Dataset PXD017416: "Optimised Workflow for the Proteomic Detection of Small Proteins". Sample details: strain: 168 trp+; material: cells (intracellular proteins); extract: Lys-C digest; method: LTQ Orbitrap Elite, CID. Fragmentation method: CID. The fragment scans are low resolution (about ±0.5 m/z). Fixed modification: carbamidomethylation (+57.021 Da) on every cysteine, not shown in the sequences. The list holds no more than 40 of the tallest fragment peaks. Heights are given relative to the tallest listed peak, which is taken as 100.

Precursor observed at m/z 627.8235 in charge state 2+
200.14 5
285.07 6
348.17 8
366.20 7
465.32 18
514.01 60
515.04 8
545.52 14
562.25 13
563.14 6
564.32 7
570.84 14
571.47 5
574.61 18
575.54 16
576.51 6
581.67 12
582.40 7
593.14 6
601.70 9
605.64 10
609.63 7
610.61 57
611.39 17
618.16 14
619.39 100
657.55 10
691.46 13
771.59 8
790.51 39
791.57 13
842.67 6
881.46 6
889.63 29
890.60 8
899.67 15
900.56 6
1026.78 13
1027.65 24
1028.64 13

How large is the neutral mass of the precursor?
First m/z − 1.00728, then × 2: 1253.632 Da.

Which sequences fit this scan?
NNHVVEGASSLK (0.99)

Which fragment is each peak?
y(10)^2	514.01
y(8)	790.51
y(9)	889.63
b(4)	465.32
y(11)^2	570.84
y(7)	691.46
y(8) iso1	791.57
y(10)	1026.78
y(9) iso1	890.60
b(3)-H2O	348.17
b(5)	564.32
b(3)	366.20

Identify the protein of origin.
Serine protease Do-like HtrA (htrA, O34358), residues 177 to 188.

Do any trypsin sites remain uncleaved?
Count: 0.

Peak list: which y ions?
y7, y8, y9, y10 and y11.